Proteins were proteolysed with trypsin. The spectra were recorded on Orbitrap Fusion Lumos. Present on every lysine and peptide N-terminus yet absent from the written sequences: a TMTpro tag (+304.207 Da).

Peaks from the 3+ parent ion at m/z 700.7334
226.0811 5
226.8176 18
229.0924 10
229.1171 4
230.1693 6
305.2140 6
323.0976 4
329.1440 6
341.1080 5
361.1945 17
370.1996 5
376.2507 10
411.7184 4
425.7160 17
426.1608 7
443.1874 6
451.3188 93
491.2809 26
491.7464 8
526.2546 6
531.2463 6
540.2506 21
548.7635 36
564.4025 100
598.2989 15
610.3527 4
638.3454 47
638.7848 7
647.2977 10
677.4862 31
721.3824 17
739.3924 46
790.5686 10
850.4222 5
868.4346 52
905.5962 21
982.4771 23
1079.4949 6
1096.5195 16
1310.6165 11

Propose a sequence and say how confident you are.
ADFTENNVDLLLK (confident)

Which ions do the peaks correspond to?
564.4025 is y2, 451.3188 is y1, 868.4346 is b5, 638.3454 is b3, 739.3924 is b4, 677.4862 is y3, 491.2809 is b2, 982.4771 is b6, 905.5962 is y5, 721.3824 is b4-18, 1096.5195 is b7, 1310.6165 is b9, 229.0924 is int NN, 790.5686 is y4, 376.2507 is b1, 305.2140 is whole tag, 329.1440 is int NVD, 1079.4949 is b7-17, 443.1874 is int NNVD, 850.4222 is b5-18, 229.1171 is int DL, 610.3527 is a3

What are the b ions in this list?
b1, b2, b3, b4, b5, b6, b7 and b9.

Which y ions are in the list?
y1, y2, y3, y4 and y5.